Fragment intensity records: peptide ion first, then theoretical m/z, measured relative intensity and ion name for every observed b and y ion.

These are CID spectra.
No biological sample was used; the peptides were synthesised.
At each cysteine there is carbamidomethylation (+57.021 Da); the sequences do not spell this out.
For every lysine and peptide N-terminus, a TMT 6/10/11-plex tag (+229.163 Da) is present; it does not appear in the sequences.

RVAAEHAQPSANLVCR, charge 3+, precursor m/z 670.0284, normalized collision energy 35
-----
335.1496 -> 1 [y2]
378.7319 -> 9 [b5^2]
386.2713 -> 1 [b1]
434.2180 -> 3 [y3]
447.2614 -> 20 [b6^2]
458.7371 -> 8 [y8^2]
482.7799 -> 23 [b7^2]
547.3021 -> 100 [y4]
556.3768 -> 1 [b3]
558.2849 -> 1 [y10^2]
595.3356 -> 3 [b9^2]
626.8144 -> 5 [y11^2]
627.4139 -> 7 [b4]
638.8516 -> 19 [b10^2]
661.3450 -> 6 [y5]
726.8542 -> 1 [y13^2]
731.3917 -> 3 [b12^2]
732.3821 -> 4 [y6]
756.4565 -> 6 [b5]
787.9337 -> 5 [b13^2]
811.9070 -> 1 [y15^2]
819.4141 -> 5 [y7]
837.4679 -> 4 [b14^2]
893.5154 -> 5 [b6]
916.4669 -> 58 [y8]
917.4832 -> 25 [b15^2]
964.5526 -> 5 [b7]
1044.5255 -> 6 [y9]
1092.6112 -> 4 [b8]
1115.5626 -> 4 [y10]
1252.6215 -> 1 [y11]
-----

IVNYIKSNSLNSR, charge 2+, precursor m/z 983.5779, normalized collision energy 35
-----
343.2543 -> 59 [b1]
376.1939 -> 17 [y3]
442.3227 -> 33 [b2]
489.2780 -> 9 [y4]
556.3656 -> 47 [b3]
567.8251 -> 8 [y8^2]
576.3100 -> 12 [y5]
595.3891 -> 4 [b6^2]
624.3671 -> 4 [y9^2]
638.9051 -> 2 [b7^2]
690.3529 -> 26 [y6]
695.9266 -> 13 [b8^2]
705.8987 -> 22 [y10^2]
719.4290 -> 54 [b4]
739.4426 -> 15 [b9^2]
762.9202 -> 46 [y11^2]
777.3849 -> 55 [y7]
795.9846 -> 17 [b10^2]
812.4544 -> 61 [y12^2]
832.5130 -> 39 [b5]
853.0061 -> 33 [b11^2]
896.5221 -> 62 [b12^2]
1134.6428 -> 72 [y8]
1189.7709 -> 60 [b6]
1247.7269 -> 55 [y9]
1276.8030 -> 12 [b7]
1390.8458 -> 17 [b8]
1410.7903 -> 32 [y10]
1477.8779 -> 3 [b9]
1524.8331 -> 100 [y11]
1590.9619 -> 22 [b10]
1623.9016 -> 93 [y12]
1705.0049 -> 13 [b11]
1792.0369 -> 42 [b12]
-----

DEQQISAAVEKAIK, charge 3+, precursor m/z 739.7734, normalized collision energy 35
-----
245.1835 -> 1 [y2^2]
280.7021 -> 1 [y3^2]
345.1971 -> 26 [b1]
376.2757 -> 96 [y1]
459.3311 -> 71 [y4^2]
474.2397 -> 37 [b2]
489.3598 -> 13 [y2]
523.8524 -> 16 [y5^2]
560.3969 -> 66 [y3]
573.3865 -> 21 [y6^2]
602.2983 -> 30 [b3]
608.9051 -> 30 [y7^2]
644.4236 -> 29 [y8^2]
687.9397 -> 52 [y9^2]
730.3569 -> 82 [b4]
744.4817 -> 5 [y10^2]
808.5110 -> 27 [y11^2]
829.4617 -> 74 [b11^2]
843.4410 -> 46 [b5]
864.9803 -> 51 [b12^2]
872.5403 -> 38 [y12^2]
917.6548 -> 47 [y4]
921.5223 -> 100 [b13^2]
930.4730 -> 46 [b6]
937.0616 -> 33 [y13^2]
1001.5101 -> 21 [b7]
1046.6974 -> 46 [y5]
1072.5472 -> 34 [b8]
1145.7659 -> 17 [y6]
1171.6156 -> 15 [b9]
1216.8030 -> 14 [y7]
1287.8401 -> 6 [y8]
1300.6582 -> 19 [b10]
1374.8721 -> 14 [y9]
1487.9562 -> 2 [y10]
1657.9161 -> 1 [b11]
-----

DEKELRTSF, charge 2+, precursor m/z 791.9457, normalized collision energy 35
-----
253.1183 -> 1 [y2]
345.1971 -> 14 [b1]
474.2397 -> 8 [b2]
480.7737 -> 4 [b4^2]
510.2671 -> 4 [y4]
537.3158 -> 7 [b5^2]
555.3295 -> 15 [y7^2]
615.3663 -> 21 [b6^2]
619.8508 -> 100 [y8^2]
623.3511 -> 57 [y5]
665.8902 -> 5 [b7^2]
709.4062 -> 24 [b8^2]
752.3937 -> 8 [y6]
831.4976 -> 7 [b3]
960.5402 -> 47 [b4]
1073.6243 -> 4 [b5]
1109.6516 -> 9 [y7]
1238.6942 -> 12 [y8]
-----

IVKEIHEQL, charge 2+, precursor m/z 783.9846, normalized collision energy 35
-----
343.2543 -> 7 [b1]
442.3227 -> 4 [b2]
464.8152 -> 18 [b4^2]
521.3572 -> 19 [b5^2]
526.2620 -> 11 [y4]
589.8867 -> 65 [b6^2]
639.3461 -> 7 [y5]
654.4080 -> 100 [b7^2]
718.4373 -> 64 [b8^2]
768.3887 -> 2 [y6]
799.5806 -> 7 [b3]
928.6232 -> 28 [b4]
1041.7073 -> 26 [b5]
1125.6465 -> 8 [y7]
1178.7661 -> 5 [b6]
1224.7150 -> 11 [y8]
1307.8087 -> 2 [b7]
-----

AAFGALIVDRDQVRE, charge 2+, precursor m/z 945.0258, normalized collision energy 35
-----
301.2073 -> 6 [b1]
372.2444 -> 9 [b2]
403.2299 -> 3 [y3]
519.3129 -> 11 [b3]
531.2885 -> 46 [y4]
576.3343 -> 10 [b4]
621.8437 -> 1 [y10^2]
622.3716 -> 2 [b10^2]
646.3155 -> 14 [y5]
647.3714 -> 20 [b5]
657.3622 -> 3 [y11^2]
679.8851 -> 12 [b11^2]
685.8730 -> 3 [y12^2]
743.9144 -> 7 [b12^2]
759.4072 -> 4 [y13^2]
760.4555 -> 30 [b6]
793.4486 -> 11 [b13^2]
794.9257 -> 4 [y14^2]
802.4166 -> 41 [y6]
871.4991 -> 57 [b14^2]
873.5396 -> 32 [b7]
917.4435 -> 4 [y7]
972.6080 -> 13 [b8]
1016.5120 -> 1 [y8]
1087.6349 -> 100 [b9]
1129.5961 -> 1 [y9]
1242.6801 -> 2 [y10]
1243.7361 -> 9 [b10]
1358.7629 -> 68 [b11]
1370.7386 -> 2 [y12]
1486.8215 -> 3 [b12]
1585.8900 -> 4 [b13]
1588.8442 -> 1 [y14]
-----

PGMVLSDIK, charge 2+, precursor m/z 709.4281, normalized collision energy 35
-----
376.2757 -> 35 [y1]
384.2444 -> 7 [b2]
489.3598 -> 100 [y2]
515.2849 -> 27 [b3]
546.3203 -> 1 [y8^2]
604.3867 -> 7 [y3]
614.3533 -> 28 [b4]
691.4188 -> 32 [y4]
727.4374 -> 17 [b5]
804.5028 -> 24 [y5]
814.4694 -> 7 [b6]
903.5712 -> 17 [y6]
929.4964 -> 98 [b7]
1034.6117 -> 4 [y7]
1042.5804 -> 19 [b8]
1091.6332 -> 4 [y8]
-----

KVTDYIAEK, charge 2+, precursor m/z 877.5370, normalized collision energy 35
-----
376.2757 -> 37 [y1]
451.7892 -> 5 [b4^2]
505.3183 -> 12 [y2]
533.3209 -> 5 [b5^2]
576.3555 -> 23 [y3]
587.4281 -> 34 [b1]
589.8629 -> 2 [b6^2]
625.3815 -> 5 [b7^2]
686.4965 -> 13 [b2]
689.4395 -> 17 [y4]
689.9028 -> 3 [b8^2]
787.5442 -> 9 [b3]
852.5028 -> 85 [y5]
902.5712 -> 100 [b4]
967.5298 -> 7 [y6]
1065.6345 -> 12 [b5]
1068.5775 -> 23 [y7]
1167.6459 -> 23 [y8]
1178.7185 -> 17 [b6]
1249.7556 -> 13 [b7]
1378.7982 -> 25 [b8]
-----

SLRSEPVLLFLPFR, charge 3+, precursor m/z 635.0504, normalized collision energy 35
-----
293.6974 -> 12 [b3^2]
317.2022 -> 3 [b1]
322.1874 -> 1 [y2]
337.2133 -> 7 [b4^2]
401.7346 -> 100 [b5^2]
419.2401 -> 20 [y3]
430.2863 -> 5 [b2]
450.2610 -> 10 [b6^2]
499.7953 -> 18 [b7^2]
532.3242 -> 19 [y4]
551.3446 -> 1 [y9^2]
556.3373 -> 48 [b8^2]
586.3874 -> 1 [b3]
612.8793 -> 81 [b9^2]
615.8659 -> 3 [y10^2]
673.4194 -> 6 [b4]
679.3926 -> 46 [y5]
686.4135 -> 91 [b10^2]
737.4324 -> 1 [y12^2]
742.9556 -> 57 [b11^2]
791.4819 -> 5 [b12^2]
792.4767 -> 32 [y6]
793.9745 -> 15 [y13^2]
802.4620 -> 4 [b5]
865.0161 -> 13 [b13^2]
905.5607 -> 19 [y7]
998.5832 -> 5 [b7]
1004.6292 -> 2 [y8]
1101.6819 -> 45 [y9]
1111.6672 -> 6 [b8]
1224.7513 -> 3 [b9]
1230.7245 -> 2 [y10]
1317.7566 -> 2 [y11]
1371.8197 -> 2 [b10]
1484.9038 -> 2 [b11]
-----

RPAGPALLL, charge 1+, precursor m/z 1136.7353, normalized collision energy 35
-----
386.2713 -> 47 [b1]
483.3241 -> 4 [b2]
526.3599 -> 13 [y5]
554.3612 -> 13 [b3]
583.3813 -> 9 [y6]
611.3827 -> 17 [b4]
708.4354 -> 3 [b5]
751.4713 -> 100 [y8]
779.4725 -> 17 [b6]
892.5566 -> 35 [b7]
1005.6407 -> 96 [b8]
-----